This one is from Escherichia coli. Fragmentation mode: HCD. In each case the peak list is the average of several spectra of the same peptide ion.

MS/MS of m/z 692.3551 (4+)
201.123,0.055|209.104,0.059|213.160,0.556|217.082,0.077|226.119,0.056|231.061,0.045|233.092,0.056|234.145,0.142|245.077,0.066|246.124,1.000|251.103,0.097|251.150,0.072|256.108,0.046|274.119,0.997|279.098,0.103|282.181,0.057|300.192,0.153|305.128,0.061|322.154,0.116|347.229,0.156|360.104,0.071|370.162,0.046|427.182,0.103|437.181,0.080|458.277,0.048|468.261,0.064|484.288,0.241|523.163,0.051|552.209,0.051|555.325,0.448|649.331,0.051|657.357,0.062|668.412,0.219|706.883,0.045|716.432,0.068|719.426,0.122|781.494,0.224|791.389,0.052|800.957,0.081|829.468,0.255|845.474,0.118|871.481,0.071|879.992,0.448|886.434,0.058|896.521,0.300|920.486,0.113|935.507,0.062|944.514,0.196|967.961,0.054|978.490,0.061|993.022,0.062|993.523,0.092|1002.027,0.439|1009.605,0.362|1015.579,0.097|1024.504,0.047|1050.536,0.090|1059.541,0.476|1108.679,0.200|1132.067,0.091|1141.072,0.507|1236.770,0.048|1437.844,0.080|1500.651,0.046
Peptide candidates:
- LVSWYDN(+0.98)ETGYSNKVLDLIAHISK, probability 0.99
Modifications: deamidation on N7
Monoisotopic mass: 2765.3912 Da
Backbone bonds with an ion: 20 of 23
Protein: Glyceraldehyde-3-phosphate dehydrogenase A (gapA, P0A9B2)
Location: 308-331
Taxon: Escherichia coli
Assignments:
int(IS) 201.123
int(AH) 209.104
b2 213.160
int(N(+0.98)E-CO) 217.082
int(DN(+0.98)) 231.061
int(YS-H2O) 233.092
y2 234.145
int(N(+0.98)E) 245.077
int(SW-CO) 246.124
int(YS) 251.103
int(HI) 251.150
int(SW-H2O) 256.108
int(SW) 274.119
int(YD) 279.098
b3-H2O 282.181
b3 300.192
y3 347.229
int(DN(+0.98)E) 360.104
int(SWY) 437.181
b4-H2O 468.261
y4 484.288
int(YDN(+0.98)E) 523.163
int(SWYD) 552.209
y5 555.325
b5 649.331
y6 668.412
y13^2 719.426
y7 781.494
y14^2 800.957
y15^2 829.468
y16-NH3^2 871.481
y16^2 879.992
y8 896.521
y17-H2O^2 935.507
y17^2 944.514
y18-H2O^2 993.022
y18-H2O^2+i 993.523
y18^2 1002.027
y9 1009.605
y19-H2O^2 1050.536
y19^2 1059.541
y10 1108.679
y20-H2O^2 1132.067
y20^2 1141.072
y11 1236.770
y13 1437.844